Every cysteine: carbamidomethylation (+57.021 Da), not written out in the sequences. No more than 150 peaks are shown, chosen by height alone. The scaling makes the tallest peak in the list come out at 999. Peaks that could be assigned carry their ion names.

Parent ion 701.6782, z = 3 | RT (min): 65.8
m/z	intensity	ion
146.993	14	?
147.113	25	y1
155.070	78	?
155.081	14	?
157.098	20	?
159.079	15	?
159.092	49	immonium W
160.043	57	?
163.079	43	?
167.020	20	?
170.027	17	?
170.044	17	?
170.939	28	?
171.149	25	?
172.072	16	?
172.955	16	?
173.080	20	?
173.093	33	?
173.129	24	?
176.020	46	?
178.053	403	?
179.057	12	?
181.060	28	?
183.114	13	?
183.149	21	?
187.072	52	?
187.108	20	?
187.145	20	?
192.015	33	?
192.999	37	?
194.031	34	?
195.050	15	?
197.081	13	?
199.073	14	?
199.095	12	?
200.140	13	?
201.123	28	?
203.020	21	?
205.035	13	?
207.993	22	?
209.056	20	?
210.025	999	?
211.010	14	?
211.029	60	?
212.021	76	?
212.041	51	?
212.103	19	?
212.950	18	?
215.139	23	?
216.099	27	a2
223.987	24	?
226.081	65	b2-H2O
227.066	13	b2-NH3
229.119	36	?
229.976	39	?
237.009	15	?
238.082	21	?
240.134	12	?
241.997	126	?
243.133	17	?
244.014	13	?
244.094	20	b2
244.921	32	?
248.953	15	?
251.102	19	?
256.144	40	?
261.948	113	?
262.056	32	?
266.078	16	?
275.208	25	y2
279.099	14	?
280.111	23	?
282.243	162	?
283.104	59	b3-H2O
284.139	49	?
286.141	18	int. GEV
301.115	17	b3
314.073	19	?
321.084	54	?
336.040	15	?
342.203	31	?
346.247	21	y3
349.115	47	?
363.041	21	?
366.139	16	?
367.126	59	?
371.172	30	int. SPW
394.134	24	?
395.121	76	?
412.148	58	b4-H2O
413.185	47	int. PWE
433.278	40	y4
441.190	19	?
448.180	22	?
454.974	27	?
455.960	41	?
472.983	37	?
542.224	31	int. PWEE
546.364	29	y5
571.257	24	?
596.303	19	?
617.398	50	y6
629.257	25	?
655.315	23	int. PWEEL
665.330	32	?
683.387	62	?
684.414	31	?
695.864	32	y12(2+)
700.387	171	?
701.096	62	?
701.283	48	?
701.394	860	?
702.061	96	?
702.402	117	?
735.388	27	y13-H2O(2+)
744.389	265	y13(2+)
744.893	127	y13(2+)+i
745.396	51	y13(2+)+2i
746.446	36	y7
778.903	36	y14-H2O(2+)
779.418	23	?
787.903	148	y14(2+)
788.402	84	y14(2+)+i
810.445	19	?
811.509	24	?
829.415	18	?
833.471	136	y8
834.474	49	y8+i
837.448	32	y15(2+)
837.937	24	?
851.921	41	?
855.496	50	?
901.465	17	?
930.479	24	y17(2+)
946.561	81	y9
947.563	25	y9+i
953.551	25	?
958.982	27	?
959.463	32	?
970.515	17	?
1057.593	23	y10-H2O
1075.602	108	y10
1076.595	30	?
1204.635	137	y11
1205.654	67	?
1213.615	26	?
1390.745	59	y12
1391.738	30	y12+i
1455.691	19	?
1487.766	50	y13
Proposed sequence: ENGEVSPWEELSEALSAKK
ID confidence: very high
Calculated monoisotopic mass: 2102.0168 Da | Precursor error: -1.9 ppm | Matched intensity: 27% | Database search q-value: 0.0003 | Measured neutral mass: 2102.013 Da | Stretches of unproven order: E1-N2

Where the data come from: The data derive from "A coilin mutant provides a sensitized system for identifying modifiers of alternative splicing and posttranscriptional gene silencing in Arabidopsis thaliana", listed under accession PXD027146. The biological source of the sample is Arabidopsis thaliana. Recorded for this sample: strain: Col-0; material: seedlings; time: 2 weeks old. The protease used was trypsin. The peptide ions were fragmented by HCD; the mass spectrometer was Q Exactive.